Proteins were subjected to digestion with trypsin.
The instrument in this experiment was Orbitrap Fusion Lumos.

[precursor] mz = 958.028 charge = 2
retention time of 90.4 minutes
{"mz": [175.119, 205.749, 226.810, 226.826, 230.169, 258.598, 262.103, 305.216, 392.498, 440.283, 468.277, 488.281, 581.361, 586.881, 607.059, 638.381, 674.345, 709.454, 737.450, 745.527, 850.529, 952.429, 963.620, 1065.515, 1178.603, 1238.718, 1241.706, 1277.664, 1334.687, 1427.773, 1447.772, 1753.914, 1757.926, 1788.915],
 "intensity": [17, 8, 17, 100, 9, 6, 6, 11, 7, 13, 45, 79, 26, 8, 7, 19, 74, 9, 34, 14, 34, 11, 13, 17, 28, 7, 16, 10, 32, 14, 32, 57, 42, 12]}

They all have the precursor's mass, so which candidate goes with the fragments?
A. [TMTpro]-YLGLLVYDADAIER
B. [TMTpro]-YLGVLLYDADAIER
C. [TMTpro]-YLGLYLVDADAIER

It's B: [TMTpro]-YLGVLLYDADAIER.

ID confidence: 99%
Peak annotations: y1 (175.119), tag ion (305.216), a1 (440.283), b1 (468.277), y4 (488.281), b2 (581.361), b3 (638.381), y6 (674.345), a4 (709.454), b4 (737.450), b5 (850.529), y8 (952.429), b6 (963.620), y9 (1065.515), y10 (1178.603), b8 (1241.706), y11 (1277.664), y12 (1334.687), b10 (1427.773), y13 (1447.772)